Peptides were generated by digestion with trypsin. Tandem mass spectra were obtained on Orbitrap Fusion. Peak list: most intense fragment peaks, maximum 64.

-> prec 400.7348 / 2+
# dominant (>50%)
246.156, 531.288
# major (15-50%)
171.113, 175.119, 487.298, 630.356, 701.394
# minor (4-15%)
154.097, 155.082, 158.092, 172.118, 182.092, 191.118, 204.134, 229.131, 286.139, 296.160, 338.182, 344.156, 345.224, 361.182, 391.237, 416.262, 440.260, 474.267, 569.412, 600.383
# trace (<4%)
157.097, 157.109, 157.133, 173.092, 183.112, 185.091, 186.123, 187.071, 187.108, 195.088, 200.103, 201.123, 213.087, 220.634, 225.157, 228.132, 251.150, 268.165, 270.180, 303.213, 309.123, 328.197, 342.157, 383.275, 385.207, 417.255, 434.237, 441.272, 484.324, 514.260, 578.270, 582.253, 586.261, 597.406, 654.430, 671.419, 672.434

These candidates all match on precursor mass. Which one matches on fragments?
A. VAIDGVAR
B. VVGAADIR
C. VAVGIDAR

It is C, VAVGIDAR.

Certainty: 99%
Identified fragments: 157.097 (VG internal) | 157.109 (y1-H2O) | 158.092 (y1-NH3) | 171.113 (b2) | 172.118 (b2 M+1) | 175.119 (y1) | 187.071 (DA internal) | 228.132 (AVG internal) | 229.131 (y2-NH3) | 246.156 (y2) | 270.180 (b3) | 286.139 (GID internal) | 344.156 (y3-NH3) | 361.182 (y3) | 385.207 (VGID internal) | 474.267 (y4) | 514.260 (y5-NH3) | 531.288 (y5) | 630.356 (y6) | 701.394 (y7)